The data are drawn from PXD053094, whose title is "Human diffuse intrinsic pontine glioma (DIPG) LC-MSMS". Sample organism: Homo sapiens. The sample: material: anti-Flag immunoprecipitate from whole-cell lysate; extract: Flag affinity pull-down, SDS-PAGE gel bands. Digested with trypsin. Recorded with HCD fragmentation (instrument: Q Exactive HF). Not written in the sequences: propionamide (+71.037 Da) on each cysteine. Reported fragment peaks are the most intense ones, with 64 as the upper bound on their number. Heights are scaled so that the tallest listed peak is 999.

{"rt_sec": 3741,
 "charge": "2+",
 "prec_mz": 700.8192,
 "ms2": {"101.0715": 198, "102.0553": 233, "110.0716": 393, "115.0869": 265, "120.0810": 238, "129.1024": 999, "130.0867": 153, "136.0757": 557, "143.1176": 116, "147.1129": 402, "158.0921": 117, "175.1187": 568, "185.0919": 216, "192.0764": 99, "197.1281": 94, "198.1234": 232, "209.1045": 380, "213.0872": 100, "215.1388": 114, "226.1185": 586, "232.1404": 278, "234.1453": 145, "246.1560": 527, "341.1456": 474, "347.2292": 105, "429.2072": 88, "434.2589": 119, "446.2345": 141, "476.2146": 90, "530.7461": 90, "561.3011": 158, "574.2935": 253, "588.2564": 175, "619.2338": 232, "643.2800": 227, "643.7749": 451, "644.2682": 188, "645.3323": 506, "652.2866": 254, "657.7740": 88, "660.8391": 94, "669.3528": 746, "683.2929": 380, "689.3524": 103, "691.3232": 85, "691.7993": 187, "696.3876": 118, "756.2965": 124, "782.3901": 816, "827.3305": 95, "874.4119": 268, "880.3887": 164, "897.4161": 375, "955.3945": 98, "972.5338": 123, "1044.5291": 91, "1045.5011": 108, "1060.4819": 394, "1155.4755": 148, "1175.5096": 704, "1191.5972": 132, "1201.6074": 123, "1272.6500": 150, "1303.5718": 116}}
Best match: PQDYDHAQAEAR
How sure: confident
Molecular formula: C58H85N19O22; Calculated mass: 1399.6117 Da; Mass error: +8.7 ppm; Protein: Reticulocalbin-1 (RCN1, Q15293); Location: 275-286; Taxon: Homo sapiens
Annotated peaks:
  101.0715 imm Q
  102.0553 imm E
  110.0716 imm H
  136.0757 imm Y
  158.0921 y1-NH3
  175.1187 y1
  198.1234 a2
  209.1045 internal-HA
  226.1185 b2
  246.1560 y2
  341.1456 b3
  429.2072 y4-NH3
  446.2345 y4
  530.7461 y9++
  574.2935 y5
  588.2564 y10++
  619.2338 b5
  643.2800 y11-H2O++
  643.7749 y11-NH3++
  645.3323 y6
  652.2866 y11++
  756.2965 b6
  782.3901 y7
  827.3305 b7
  880.3887 y8-NH3
  897.4161 y8
  955.3945 b8
  1060.4819 y9
  1155.4755 b10
  1175.5096 y10
  1303.5718 y11